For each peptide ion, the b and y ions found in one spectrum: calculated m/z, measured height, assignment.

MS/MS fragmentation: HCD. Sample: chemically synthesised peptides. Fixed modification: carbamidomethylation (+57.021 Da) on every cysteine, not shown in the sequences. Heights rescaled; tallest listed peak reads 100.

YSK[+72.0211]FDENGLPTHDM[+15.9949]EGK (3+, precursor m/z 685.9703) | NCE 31
1343.59(1) = y12
1214.55(7) = y11
1126.51(2) = b9
1100.50(2) = y10
1043.48(3) = y9
1013.42(17) = b8
956.40(3) = b7
946.92(16) = y16++
930.40(100) = y8
903.40(6) = y15++
842.36(1) = b6
833.35(10) = y7
803.35(5) = y14++
732.30(15) = y6
731.34(19) = b12++
729.81(24) = y13++
713.31(1) = b5
598.29(12) = b4
595.24(12) = y5
522.24(5) = y9++
507.21(11) = b8++
480.21(13) = y4
465.70(53) = y8++
451.22(16) = b3
366.65(9) = y6++
298.12(8) = y5++
251.10(13) = b2
204.13(44) = y2
147.11(18) = y1

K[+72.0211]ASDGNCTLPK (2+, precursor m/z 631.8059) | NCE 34
458.30(38) = y4
359.19(35) = b3
357.25(100) = y3
272.16(25) = b2
244.17(6) = y2
147.11(97) = y1

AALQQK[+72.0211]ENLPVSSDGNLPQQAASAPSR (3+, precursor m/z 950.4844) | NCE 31
1837.93(2) = b17
1724.84(1) = b16
1351.72(1) = b12
1297.64(15) = y24++
1264.69(4) = b11
1169.59(1) = y22++
1125.60(4) = y11
1069.53(1) = y21++
1068.57(14) = b9
1012.52(100) = y10
947.98(3) = y19++
919.47(7) = b17++
891.44(11) = y18++
841.44(3) = b7
793.38(16) = y16++
787.41(26) = y8
712.40(7) = b6
706.35(5) = y14++
676.36(3) = b12++
659.35(16) = y7
620.33(1) = y12++
588.31(15) = y6
563.30(10) = y11++
534.79(1) = b9++
517.27(16) = y5
512.28(10) = b5
506.76(36) = y10++
430.24(23) = y4
394.21(3) = y8++
384.22(6) = b4
359.20(49) = y3
262.15(3) = y2
259.14(2) = y5++
256.17(14) = b3
175.12(54) = y1

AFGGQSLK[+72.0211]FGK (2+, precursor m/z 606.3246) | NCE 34
1140.60(3) = y10
993.54(100) = y9
936.51(22) = y8
879.49(7) = y7
751.43(42) = y6
664.40(16) = y5
661.33(1) = b7
570.81(2) = y10++
551.32(38) = y4
548.25(1) = b6
533.27(1) = b10++
497.27(1) = y9++
461.21(2) = b5
440.25(1) = y7++
351.20(41) = y3
333.16(2) = b4
276.13(7) = b3
219.11(31) = b2
204.13(22) = y2
147.11(9) = y1

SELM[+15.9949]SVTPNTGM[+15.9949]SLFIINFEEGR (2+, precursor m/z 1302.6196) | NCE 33
1941.94(17) = y17
1840.89(50) = y16
1324.69(34) = y11
1237.66(25) = y10
1124.57(59) = y9
977.51(51) = y8
971.47(11) = y17++
920.95(17) = y16++
864.42(78) = y7
751.34(100) = y6
637.29(34) = y5
564.23(17) = b5
490.23(17) = y4
477.20(33) = b4
361.18(32) = y3
330.17(73) = b3
232.14(20) = y2
217.08(33) = b2
175.12(38) = y1

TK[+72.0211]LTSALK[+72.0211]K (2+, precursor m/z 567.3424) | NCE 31
1032.63(1) = y8
832.51(100) = y7
787.46(1) = b7
719.43(56) = y6
674.37(1) = b6
618.38(18) = y5
531.35(12) = y4
516.82(10) = y8++
516.30(3) = b4
460.31(11) = y3
415.26(21) = b3
394.23(1) = b7++
347.23(33) = y2
302.17(68) = b2
147.11(43) = y1

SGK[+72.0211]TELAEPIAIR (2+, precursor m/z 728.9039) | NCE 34
1112.63(100) = y10
1011.58(64) = y9
985.48(3) = b9
888.43(2) = b8
882.54(67) = y8
769.46(86) = y7
759.39(2) = b7
698.42(38) = y6
688.35(3) = b6
575.27(6) = b5
569.38(74) = y5
472.32(2) = y4
446.22(11) = b4
359.24(10) = y3
345.18(69) = b3
288.20(10) = y2
175.12(47) = y1
145.06(3) = b2

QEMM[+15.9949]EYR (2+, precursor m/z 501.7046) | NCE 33
389.15(6) = b3
338.18(26) = y2
175.12(100) = y1

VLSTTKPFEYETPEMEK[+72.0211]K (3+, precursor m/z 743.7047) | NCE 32
1599.72(28) = y12
1396.70(2) = b12
1355.60(1) = y10
1226.56(10) = y9
1166.61(14) = b10
1063.50(7) = y8
1008.98(42) = y16++
1003.55(9) = b9
965.46(4) = y15++
934.46(40) = y7
914.94(3) = y14++
877.42(5) = b15++
864.41(14) = y13++
833.41(100) = y6
736.35(13) = y5
698.85(7) = b12++
678.31(8) = y10++
607.31(34) = y4
476.27(8) = y3
467.73(8) = y7++
417.21(45) = y6++
347.23(23) = y2
300.19(5) = b3
213.16(60) = b2
147.11(41) = y1

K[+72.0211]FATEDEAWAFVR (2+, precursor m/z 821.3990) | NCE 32
1441.67(26) = y12
1294.61(100) = y11
1223.57(48) = y10
1122.52(30) = y9
993.48(86) = y8
878.45(9) = y7
749.41(12) = y6
734.34(4) = b12++
721.34(16) = y12++
678.37(19) = y5
649.32(8) = b5
611.27(6) = b10++
520.28(12) = b4
492.29(43) = y4
421.26(20) = y3
419.23(65) = b3
348.19(75) = b2
274.19(33) = y2
175.12(97) = y1

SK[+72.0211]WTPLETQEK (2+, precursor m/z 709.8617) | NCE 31
1131.57(38) = y9
1015.51(2) = b8
945.49(32) = y8
844.44(56) = y7
747.39(7) = y6
672.34(5) = b5
636.81(2) = b10++
634.30(9) = y5
575.28(10) = b4
505.26(21) = y4
474.23(35) = b3
422.72(4) = y7++
404.21(1) = y3
288.16(100) = b2
276.16(11) = y2
147.11(40) = y1

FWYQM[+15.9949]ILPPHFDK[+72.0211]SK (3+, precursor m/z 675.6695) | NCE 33
1253.69(5) = y10
1140.60(12) = y9
1027.52(100) = y8
930.47(25) = y7
833.42(17) = y6
772.31(3) = b5
696.36(13) = y5
665.33(3) = b10++
549.29(8) = y4
514.26(44) = y8++
465.74(17) = y7++
434.26(7) = y3
417.21(18) = y6++
334.15(30) = b2
147.11(8) = y1

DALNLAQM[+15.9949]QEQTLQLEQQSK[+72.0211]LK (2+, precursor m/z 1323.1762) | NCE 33
1772.94(35) = y14
1515.84(57) = y12
1387.78(43) = y11
1286.73(56) = y10
1173.65(55) = y9
1045.59(86) = y8
932.50(100) = y7
803.46(43) = y6
726.38(24) = b7
675.40(28) = y5
598.32(26) = b6
547.34(93) = y4
527.28(38) = b5
460.31(41) = y3
414.20(63) = b4
300.16(41) = b3
187.07(41) = b2